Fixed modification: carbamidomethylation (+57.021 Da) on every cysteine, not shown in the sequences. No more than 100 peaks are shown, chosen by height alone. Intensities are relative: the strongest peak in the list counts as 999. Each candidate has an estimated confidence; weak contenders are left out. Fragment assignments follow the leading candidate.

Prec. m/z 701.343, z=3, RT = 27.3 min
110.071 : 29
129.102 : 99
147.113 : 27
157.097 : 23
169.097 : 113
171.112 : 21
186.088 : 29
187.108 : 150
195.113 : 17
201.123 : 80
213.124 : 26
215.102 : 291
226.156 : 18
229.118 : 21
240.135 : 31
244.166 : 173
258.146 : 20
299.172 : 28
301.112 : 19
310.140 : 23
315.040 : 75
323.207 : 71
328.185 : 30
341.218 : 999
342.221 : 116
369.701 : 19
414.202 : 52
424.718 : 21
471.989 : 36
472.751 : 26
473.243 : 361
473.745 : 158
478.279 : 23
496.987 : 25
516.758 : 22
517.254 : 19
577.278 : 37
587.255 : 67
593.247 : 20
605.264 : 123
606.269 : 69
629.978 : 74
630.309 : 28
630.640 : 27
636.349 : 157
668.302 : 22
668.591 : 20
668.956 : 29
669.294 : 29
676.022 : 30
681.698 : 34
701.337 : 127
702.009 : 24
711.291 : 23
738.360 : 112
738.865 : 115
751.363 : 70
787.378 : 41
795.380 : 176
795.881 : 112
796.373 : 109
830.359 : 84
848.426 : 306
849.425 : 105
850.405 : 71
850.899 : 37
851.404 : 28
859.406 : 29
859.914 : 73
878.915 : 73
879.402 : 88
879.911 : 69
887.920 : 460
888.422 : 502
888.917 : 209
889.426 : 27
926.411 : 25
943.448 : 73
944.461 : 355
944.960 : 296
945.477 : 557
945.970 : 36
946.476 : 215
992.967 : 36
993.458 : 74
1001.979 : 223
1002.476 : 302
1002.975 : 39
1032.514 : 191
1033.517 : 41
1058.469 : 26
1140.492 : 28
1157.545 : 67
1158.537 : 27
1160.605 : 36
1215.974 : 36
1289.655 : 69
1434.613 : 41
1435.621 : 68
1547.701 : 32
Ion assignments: 341.218 y3, 945.477 y9, 888.422 y17++ isotope, 887.920 y17++, 473.243 y9++, 944.461 y18++, 848.426 y8, 1002.476 y19++ isotope, 944.960 y18++ isotope, 215.102 b2, 1001.979 y19++, 946.476 y9 isotope, 888.917 y17++ 2nd isotope, 1032.514 y10, 795.380 y15++, 244.166 y2, 473.745 y9++ isotope, 636.349 y6, 187.108 a2, 605.264 int(PPN[Deamidated]ASH), 342.221 y3 isotope, 738.865 y14++ isotope, 738.360 y14++, 795.881 y15++ isotope, 849.425 y8 isotope, 129.102 y1-H2O, 879.402 y17-NH3++, 201.123 int(DL-CO), 629.978 y18+++, 993.458 y19-NH3++, 878.915 y17-H2O++, 323.207 y3-H2O, 850.405 y16-H2O++, 1289.655 y12, 606.269 int(PPN[Deamidated]ASH) isotope, 879.911 y17-NH3++ isotope, 1157.545 b11, 1033.517 y10 isotope, 1002.975 y19++ 2nd isotope, 850.899 y16-H2O++ isotope, 992.967 y19-H2O++, 1160.605 y11, 240.135 int(EK-H2O), 328.185 b3, 186.088 int(GQ), 859.406 y16++, 110.071 immonium H, 299.172 int(LGQ), 630.309 y18+++ isotope, 851.404 y16-H2O++ 2nd isotope, 889.426 y17++ 3rd isotope, 630.640 y18+++ 2nd isotope, 147.113 y1, 478.279 y4, 310.140 int(PPN[Deamidated]), 516.758 y10++, 424.718 y8++, 171.112 y3++, 229.118 int(DL), 258.146 int(EK), 517.254 y10++ isotope, 301.112 int(NGE), 226.156 y2-H2O, 195.113 int(PP)
Possible identities:
- VDLGQNGEEKSPPN[Deamidated]ASHPPK, 99%
Modifications: deamidation on N14
Calculated mass: 2101.0076 Da
Matched intensity: 84%
Bond coverage: 16 of 19
Residues the ladder does not order: G7-E8, P13-N14, A15-S16

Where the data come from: Source organism: Homo sapiens. Peptides were produced with trypsin as the protease. MS2 fragmentation method: HCD.